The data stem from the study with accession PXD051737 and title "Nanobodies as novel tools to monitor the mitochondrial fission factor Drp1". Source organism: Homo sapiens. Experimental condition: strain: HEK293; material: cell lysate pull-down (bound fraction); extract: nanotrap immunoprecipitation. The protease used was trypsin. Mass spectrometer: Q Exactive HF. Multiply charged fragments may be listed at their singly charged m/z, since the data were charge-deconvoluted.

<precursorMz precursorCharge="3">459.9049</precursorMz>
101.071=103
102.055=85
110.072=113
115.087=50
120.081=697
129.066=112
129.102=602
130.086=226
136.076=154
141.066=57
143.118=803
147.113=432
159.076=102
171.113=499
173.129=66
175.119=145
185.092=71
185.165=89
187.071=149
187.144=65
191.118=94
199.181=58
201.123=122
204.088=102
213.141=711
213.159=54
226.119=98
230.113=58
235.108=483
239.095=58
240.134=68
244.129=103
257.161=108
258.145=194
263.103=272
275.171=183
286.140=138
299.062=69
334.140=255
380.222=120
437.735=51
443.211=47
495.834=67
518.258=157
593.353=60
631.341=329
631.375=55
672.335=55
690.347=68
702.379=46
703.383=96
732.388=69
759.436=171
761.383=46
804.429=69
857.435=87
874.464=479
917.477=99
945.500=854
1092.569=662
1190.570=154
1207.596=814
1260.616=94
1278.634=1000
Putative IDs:
1. VADFADKLNEQK [very high]
Modified residues: none
Explained intensity: 77%
Cleavages seen: 10 of 11
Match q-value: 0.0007
From protein: ATP synthase peripheral stalk subunit b, mitochondrial (ATP5PB, P24539)
Residues: 120-131
Neutral mass: 1376.693 Da
Termini: one end was not made by the enzyme
Order taken from the database: N9-E10
Peaks accounted for: 101.07 = immonium Q; 102.06 = immonium E; 120.08 = immonium F; 129.10 = y1-H2O; 130.09 = y1-NH3; 143.12 = a2; 147.11 = y1; 159.08 = int. AD-CO; 171.11 = b2; 187.07 = int. AD; 235.11 = int. DF-CO; 244.13 = int. DK; 257.16 = y2-H2O; 258.15 = a3; 263.10 = int. DF; 275.17 = y2; 286.14 = b3; 334.14 = int. ADF; 380.22 = y6^2+; 437.74 = y7^2+; 518.26 = y4; 631.34 = y5; 759.44 = y6; 857.44 = y7-NH3; 874.46 = y7; 945.50 = y8; 1092.57 = y9; 1190.57 = y10-NH3; 1207.60 = y10; 1260.62 = y11-H2O; 1278.63 = y11